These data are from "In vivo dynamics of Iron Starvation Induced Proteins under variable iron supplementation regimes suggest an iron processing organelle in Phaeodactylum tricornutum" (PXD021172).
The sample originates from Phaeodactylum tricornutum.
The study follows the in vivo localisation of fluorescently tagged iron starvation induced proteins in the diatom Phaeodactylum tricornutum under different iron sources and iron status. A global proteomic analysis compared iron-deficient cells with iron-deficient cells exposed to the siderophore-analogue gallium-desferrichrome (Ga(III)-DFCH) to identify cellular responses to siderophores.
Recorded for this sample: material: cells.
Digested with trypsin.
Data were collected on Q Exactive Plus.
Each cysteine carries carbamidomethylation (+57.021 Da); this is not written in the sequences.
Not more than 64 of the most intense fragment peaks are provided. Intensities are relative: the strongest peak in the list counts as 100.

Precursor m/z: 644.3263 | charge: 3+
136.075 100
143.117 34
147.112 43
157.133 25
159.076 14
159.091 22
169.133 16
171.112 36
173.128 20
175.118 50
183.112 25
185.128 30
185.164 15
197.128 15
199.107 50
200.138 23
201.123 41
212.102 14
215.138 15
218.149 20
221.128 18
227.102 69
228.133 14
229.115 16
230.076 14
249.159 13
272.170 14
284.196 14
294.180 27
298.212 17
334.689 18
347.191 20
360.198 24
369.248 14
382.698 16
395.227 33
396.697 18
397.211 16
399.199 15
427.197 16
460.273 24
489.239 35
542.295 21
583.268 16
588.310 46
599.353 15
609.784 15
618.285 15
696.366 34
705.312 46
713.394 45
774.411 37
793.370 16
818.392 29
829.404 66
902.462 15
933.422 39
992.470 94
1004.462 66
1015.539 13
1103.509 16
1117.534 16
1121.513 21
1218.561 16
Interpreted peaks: y1 +K (147.112) | y2 +F (294.180) | y3 +T (395.227) | y4 +F (542.295) | y7 +GET (829.404) | y8 +Y (992.470) | y9 +E (1121.513) | y10 +P (1218.561) | y10²⁺ (609.784) | b5 (599.353) | b6 +N (713.394) | y9-H2O (1103.509) | b6-NH3 (696.366) | b7-NH3²⁺ (397.211) | immonium Y (136.075)
Assignment: KKNDLNPEYGETFTFK (very high, 99%)
Modifications: none; Precursor mass error: +5.1 ppm; Share of listed intensity explained: 32%; Backbone bonds with an ion: 9 of 15; Protein: C2 domain-containing protein (PTTT1_LOCUS33088, A0A8J9X5Q9); Protein's organism: Phaeodactylum tricornutum; Measured neutral mass: 1929.957 Da; Order taken from the database: K1-L5, G10-T12